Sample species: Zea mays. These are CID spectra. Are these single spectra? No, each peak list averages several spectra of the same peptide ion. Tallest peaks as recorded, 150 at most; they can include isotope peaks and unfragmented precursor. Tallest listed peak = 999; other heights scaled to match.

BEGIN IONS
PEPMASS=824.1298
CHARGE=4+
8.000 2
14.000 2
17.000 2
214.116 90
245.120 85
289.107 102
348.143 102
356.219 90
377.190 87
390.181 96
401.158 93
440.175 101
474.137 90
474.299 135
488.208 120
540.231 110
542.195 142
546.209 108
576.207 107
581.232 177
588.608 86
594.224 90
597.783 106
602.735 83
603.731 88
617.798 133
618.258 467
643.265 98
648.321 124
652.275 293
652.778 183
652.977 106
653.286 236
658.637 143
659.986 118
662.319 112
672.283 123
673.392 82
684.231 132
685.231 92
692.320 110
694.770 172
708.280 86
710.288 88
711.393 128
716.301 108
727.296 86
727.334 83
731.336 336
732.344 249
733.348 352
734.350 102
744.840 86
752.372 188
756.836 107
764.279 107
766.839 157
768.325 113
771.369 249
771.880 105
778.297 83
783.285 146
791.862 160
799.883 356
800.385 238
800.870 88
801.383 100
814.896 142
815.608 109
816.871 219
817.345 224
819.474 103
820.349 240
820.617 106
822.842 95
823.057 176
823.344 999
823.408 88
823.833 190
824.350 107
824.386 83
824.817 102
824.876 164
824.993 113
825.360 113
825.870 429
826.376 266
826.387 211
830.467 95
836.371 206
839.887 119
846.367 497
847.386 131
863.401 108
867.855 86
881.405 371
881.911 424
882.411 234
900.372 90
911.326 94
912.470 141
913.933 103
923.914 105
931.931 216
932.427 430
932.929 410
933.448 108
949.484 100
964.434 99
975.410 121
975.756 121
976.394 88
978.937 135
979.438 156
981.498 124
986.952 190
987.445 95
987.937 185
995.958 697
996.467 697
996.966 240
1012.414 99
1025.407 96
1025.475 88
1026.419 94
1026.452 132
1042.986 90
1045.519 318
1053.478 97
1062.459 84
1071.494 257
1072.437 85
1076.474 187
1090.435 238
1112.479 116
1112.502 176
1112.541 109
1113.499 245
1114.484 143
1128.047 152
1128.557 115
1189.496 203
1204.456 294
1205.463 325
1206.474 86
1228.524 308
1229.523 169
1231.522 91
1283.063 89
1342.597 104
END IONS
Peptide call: RSENMIDEDNVQTYGNDTVEASNSIHQVK
Est. probability: 99%
Not ruled out: nothing close
PTMs: none | Chemical formula: C134H213N41O54S | Calculated monoisotopic mass: 3292.4902 Da | Residues whose order the peaks leave open: R1-M5, N16-V19, E20-A21, S22-N23, S24-K29
Peaks accounted for: 995.958 (y_18++) | 996.467 (y_18++ M+1) | 846.367 (b_7) | 618.258 (b_5) | 932.427 (y_17++ M+1) | 881.911 (y_16++ M+1) | 932.929 (y_17++ M+2) | 881.405 (y_16++) | 799.883 (y_15++) | 731.336 (b_6) | 1205.463 (b_10 M+1) | 1045.519 (y_19++) | 1204.456 (b_10) | 652.275 (b_11++) | 771.369 (y_14++) | 732.344 (b_6 M+1) | 996.966 (y_18++ M+2) | 800.385 (y_15++ M+1) | 1090.435 (b_9) | 653.286 (b_11++ M+2) | 882.411 (y_16++ M+2) | 931.931 (y_17++) | 986.952 (y_18-H2O++) | 987.937 (y_18-H2O++ M+2) | 652.778 (b_11++ M+1) | 766.839 (b_13++) | 912.470 (y_8) | 711.393 (y_6) | 648.321 (y_12-NH3++) | 975.410 (b_8) | 488.208 (b_8++) | 1112.541 (y_10) | 716.301 (b_12++) | 597.783 (y_11-NH3++) | 771.880 (y_14++ M+1) | 289.107 (int. SNS) | 643.265 (b_11-H2O++) | 987.445 (y_18-H2O++ M+1) | 356.219 (y_3-H2O) | 474.137 (int. DEDN) | 594.224 (b_10-NH3++) | 867.855 (b_15-H2O++) | 1206.474 (b_10 M+2) | 1072.437 (b_9-H2O) | 602.735 (b_10++)